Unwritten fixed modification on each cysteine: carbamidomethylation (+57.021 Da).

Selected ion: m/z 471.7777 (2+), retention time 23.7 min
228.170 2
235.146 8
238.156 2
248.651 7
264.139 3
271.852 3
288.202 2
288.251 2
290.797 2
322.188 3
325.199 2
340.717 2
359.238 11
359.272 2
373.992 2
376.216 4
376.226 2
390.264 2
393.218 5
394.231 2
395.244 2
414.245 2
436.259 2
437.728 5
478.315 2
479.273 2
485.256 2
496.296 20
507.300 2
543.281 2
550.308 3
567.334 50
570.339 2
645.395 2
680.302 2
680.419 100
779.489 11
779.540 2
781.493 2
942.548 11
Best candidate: YVLAHALR
P(correct): 0.99
Chemical formula: C44H71N13O10 | Backbone bonds with an ion: 6 of 7 | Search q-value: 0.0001 | Protein: 16S rRNA m(2)G 1207 methyltransferase RsmC (CCNA_01914, A0A0H3C929) | Taxon: Caulobacter vibrioides
Assignments:
680.42  y6
567.33  y5
496.30  y4
359.24  y3
779.49  y7
942.55  precursor
235.15  a2
248.65  y4++
322.19  internal LAH
550.31  y5-NH3
479.27  y4-NH3
340.72  y6++
376.23  b3
288.20  y2

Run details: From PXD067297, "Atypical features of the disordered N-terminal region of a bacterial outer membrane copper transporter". The analysed material came from Caulobacter vibrioides NA1000. Sample details: strain: NA1000; medium: PYE. The peptides come from proteins digested with trypsin. Instrument used: timsTOF Pro.